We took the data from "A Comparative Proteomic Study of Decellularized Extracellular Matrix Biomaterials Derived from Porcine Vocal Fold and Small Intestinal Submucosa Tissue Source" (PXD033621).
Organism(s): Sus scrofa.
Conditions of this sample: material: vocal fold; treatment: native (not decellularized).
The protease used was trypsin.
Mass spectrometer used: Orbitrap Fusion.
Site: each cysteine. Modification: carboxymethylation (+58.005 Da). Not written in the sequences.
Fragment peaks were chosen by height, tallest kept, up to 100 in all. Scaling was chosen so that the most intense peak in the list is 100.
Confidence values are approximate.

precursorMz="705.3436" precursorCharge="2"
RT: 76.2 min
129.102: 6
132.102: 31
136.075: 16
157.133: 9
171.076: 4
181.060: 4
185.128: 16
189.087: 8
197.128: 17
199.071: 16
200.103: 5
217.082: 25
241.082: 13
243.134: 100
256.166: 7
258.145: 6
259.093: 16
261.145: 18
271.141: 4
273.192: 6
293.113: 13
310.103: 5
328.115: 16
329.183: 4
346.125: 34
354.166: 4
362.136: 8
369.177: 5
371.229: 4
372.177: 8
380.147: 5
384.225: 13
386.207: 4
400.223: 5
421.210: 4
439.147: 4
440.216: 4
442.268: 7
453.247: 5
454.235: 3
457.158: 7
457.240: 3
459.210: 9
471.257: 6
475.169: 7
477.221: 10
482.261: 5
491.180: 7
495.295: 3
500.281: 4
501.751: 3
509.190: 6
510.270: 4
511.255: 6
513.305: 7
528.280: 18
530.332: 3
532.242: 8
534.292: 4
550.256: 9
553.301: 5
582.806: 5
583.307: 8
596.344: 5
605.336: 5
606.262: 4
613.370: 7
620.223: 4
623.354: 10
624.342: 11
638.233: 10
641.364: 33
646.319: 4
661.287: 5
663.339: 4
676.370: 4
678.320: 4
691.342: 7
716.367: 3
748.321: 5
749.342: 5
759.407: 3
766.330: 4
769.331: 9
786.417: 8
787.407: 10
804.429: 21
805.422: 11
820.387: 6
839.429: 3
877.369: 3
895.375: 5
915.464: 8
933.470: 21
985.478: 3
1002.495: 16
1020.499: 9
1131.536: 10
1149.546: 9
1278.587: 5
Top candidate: LAAQSGLYESEEL
Match confidence: near certain
Monoisotopic mass: 1408.6722 Da | Error: +0.3 ppm | Share of listed intensity explained: 72% | Residues the ladder does not order: L1-A2
Peak labels:
y1 132.102
immonium Y 136.075
a2 157.133
b2 185.128
int ES-CO 189.087
int ES-H2O 199.071
int AQ 200.103
int ES 217.082
int EE-H2O 241.082
y2-H2O 243.134
b3 256.166
int SGL 258.145
int EE 259.093
y2 261.145
int AAQ 271.141
int YE 293.113
int ESE-H2O 328.115
int ESE 346.125
int YES-H2O 362.136
y3-H2O 372.177
int YES 380.147
b4 384.225
int QSGL 386.207
int SGLY 421.210
b5-H2O 453.247
b5-NH3 454.235
y4-H2O 459.210
b5 471.257
int ESEE 475.169
y4 477.221
a6 500.281
int YESE 509.190
b6-H2O 510.270
b6-NH3 511.255
b6 528.280
y5 606.262
a7 613.370
b7-H2O 623.354
b7-NH3 624.342
b7 641.364
y6 769.331
b8-H2O 786.417
b8-NH3 787.407
b8 804.429
b9-H2O 915.464
b9 933.470
b10-H2O 1002.495
b10 1020.499
b11-H2O 1131.536
b11 1149.546
b12 1278.587